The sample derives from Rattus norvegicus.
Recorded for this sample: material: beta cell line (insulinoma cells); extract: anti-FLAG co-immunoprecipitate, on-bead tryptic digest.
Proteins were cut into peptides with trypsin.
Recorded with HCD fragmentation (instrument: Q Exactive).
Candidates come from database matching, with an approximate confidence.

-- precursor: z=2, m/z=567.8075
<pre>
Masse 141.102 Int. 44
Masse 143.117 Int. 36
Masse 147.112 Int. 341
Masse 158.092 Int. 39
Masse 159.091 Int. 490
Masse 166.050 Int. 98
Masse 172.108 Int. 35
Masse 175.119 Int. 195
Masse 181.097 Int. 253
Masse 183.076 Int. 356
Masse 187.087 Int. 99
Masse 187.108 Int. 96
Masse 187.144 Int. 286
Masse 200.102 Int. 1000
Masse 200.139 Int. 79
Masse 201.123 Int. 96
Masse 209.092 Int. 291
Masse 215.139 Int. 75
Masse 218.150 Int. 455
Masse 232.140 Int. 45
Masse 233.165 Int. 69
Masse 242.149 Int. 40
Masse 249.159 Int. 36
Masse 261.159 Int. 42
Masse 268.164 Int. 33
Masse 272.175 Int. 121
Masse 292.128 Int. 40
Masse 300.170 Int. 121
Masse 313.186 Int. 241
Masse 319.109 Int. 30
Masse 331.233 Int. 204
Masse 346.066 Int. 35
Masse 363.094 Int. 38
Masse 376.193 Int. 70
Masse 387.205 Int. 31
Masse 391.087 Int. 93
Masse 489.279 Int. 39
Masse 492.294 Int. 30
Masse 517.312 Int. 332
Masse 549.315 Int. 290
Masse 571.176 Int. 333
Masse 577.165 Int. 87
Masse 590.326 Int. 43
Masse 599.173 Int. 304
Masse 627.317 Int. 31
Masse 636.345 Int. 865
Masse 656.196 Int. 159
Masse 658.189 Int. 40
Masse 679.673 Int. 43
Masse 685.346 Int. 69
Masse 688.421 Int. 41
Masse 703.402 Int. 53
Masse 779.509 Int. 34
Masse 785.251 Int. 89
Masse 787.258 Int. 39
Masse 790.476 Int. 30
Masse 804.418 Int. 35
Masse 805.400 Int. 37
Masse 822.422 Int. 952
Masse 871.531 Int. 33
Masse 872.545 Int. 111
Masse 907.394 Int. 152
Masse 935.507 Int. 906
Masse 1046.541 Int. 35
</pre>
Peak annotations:
- 175.119: y1
- 232.140: y2
- 492.294: y4
- 549.315: y5
- 636.345: y6
- 822.422: y7
- 935.507: y8
- 200.102: b2
- 313.186: b3
- 158.092: y1-NH3
- 804.418: y7-H2O
- 805.400: y7-NH3
- 1046.541: y9-NH3
- 183.076: b2-NH3
- 172.108: a2
- 233.165: FL-CO internal
- 242.149: QL internal
- 261.159: FL internal
- 272.175: LW-CO internal
- 292.128: SGF internal
- 300.170: LW internal
- 387.205: LWS internal
- 159.091: W immonium
Proposed sequence: AQLWSGFLGR - 99%
Mods: none
Molecular formula: C53H79N15O13
Calculated mass: 1133.5982 Da
Error: +2.0 ppm
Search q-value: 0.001
Protein match: Telomerase protein component 1 (Tep1, O08653)
Protein positions: 1919-1928
Neutral mass: 1133.600 Da
Residues whose order the peaks leave open: A1-Q2, F7-L8